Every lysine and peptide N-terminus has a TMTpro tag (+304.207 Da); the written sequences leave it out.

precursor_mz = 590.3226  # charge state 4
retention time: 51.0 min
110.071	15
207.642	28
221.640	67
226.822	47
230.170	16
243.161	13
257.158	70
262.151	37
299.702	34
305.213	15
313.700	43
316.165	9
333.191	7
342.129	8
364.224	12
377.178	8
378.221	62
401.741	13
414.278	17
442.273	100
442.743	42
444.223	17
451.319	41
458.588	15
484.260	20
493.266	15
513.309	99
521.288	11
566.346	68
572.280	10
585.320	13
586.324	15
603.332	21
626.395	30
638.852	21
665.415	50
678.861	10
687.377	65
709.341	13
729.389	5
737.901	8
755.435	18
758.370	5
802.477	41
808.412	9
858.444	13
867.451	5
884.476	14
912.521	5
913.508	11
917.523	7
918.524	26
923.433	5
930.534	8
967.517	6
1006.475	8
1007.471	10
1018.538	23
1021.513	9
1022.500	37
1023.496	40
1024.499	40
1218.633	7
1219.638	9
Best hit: HALEETPAFQQHVDK [99%]
Modifications: only the fixed ones | Molecular formula: C93[13C]14H166N24[15N]4O31 | Theoretical neutral mass: 2357.2625 Da | Mass error: -0.5 ppm | Share of listed intensity explained: 69% | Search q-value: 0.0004 | Order not shown by the fragments: F9-Q10
Assignments: 110.071 (imm. H) | 221.640 (b1^2) | 257.158 (b2^2) | 305.213 (intact tag) | 313.700 (b3^2) | 316.165 (internal PAF) | 378.221 (b4^2) | 401.741 (y4^2) | 414.278 (a1) | 442.273 (b1) | 442.743 (b5^2) | 444.223 (internal PAFQ) | 451.319 (y1) | 458.588 (y9^3) | 484.260 (b6-H2O^2) | 493.266 (b6^2) | 513.309 (b2) | 521.288 (y6-NH3^2) | 566.346 (y2) | 572.280 (internal PAFQQ) | 603.332 (y7^2) | 626.395 (b3) | 638.852 (y8^2) | 665.415 (y3) | 678.861 (y9-NH3^2) | 687.377 (y9^2) | 709.341 (internal PAFQQH) | 729.389 (y10-NH3^2) | 737.901 (y10^2) | 755.435 (b4) | 802.477 (y4) | 884.476 (b5) | 912.521 (y5-H2O) | 913.508 (y5-NH3) | 930.534 (y5) | 967.517 (b6-H2O)

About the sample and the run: The protease here was trypsin. Mass spectrometer: Orbitrap Fusion Lumos.